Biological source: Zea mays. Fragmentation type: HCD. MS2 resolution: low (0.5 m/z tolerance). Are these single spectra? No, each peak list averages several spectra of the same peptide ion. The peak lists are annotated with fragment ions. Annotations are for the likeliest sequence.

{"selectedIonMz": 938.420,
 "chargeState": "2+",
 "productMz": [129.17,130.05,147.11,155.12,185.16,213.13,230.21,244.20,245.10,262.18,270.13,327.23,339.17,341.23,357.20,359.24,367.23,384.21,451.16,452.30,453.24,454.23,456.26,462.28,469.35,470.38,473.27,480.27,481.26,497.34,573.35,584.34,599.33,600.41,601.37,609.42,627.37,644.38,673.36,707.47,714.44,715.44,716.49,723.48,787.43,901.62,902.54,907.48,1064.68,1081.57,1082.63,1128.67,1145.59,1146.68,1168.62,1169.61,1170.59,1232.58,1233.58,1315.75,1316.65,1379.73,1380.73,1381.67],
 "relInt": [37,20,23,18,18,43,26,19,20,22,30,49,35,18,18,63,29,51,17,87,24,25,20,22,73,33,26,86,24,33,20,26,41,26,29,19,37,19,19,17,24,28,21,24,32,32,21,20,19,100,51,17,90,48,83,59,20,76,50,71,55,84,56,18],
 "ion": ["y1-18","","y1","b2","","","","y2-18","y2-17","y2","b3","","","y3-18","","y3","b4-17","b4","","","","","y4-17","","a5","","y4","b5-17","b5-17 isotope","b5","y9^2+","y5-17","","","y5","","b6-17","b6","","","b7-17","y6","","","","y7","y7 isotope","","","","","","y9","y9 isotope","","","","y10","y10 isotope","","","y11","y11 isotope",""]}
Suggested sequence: GPDNIFSPM(ox)WNQNPDK
Confidence: near certain
Not ruled out: none found
Chemical formula: C82H118N22O27S | Cleavages seen: 13 of 15